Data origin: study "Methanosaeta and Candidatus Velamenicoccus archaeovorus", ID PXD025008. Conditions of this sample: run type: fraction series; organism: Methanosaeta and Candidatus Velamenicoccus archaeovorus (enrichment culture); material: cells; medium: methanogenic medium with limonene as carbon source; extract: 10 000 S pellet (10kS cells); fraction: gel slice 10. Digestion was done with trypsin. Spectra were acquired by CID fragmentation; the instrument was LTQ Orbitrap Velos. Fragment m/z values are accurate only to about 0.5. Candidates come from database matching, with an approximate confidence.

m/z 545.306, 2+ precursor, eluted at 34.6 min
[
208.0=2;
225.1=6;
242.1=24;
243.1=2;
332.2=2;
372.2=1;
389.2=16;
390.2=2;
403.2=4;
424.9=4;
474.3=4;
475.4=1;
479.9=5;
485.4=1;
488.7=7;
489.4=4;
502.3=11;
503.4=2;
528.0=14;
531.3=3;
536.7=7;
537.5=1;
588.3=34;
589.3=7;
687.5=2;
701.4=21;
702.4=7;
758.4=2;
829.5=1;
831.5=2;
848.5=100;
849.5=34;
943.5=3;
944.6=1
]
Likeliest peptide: IQFLGQAGQK [0.99]
PTMs: none
Formula: C49H80N14O14
Share of listed intensity explained: 88%
Backbone bonds with an ion: 8 of 9
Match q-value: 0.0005
Labelled peaks:
848.5  y8
588.3  y6
849.5  y8 M+1
242.1  b2
701.4  y7
389.2  b3
502.3  b4
488.7  y9²⁺
589.3  y6 M+1
702.4  y7 M+1
225.1  b2-NH3
403.2  y4
424.9  y8²⁺
474.3  a4
531.3  y5
943.5  b9
332.2  y3
758.4  b7
390.2  b3 M+1
687.5  b6
503.4  b4 M+1
372.2  b3-NH3
944.6  b9 M+1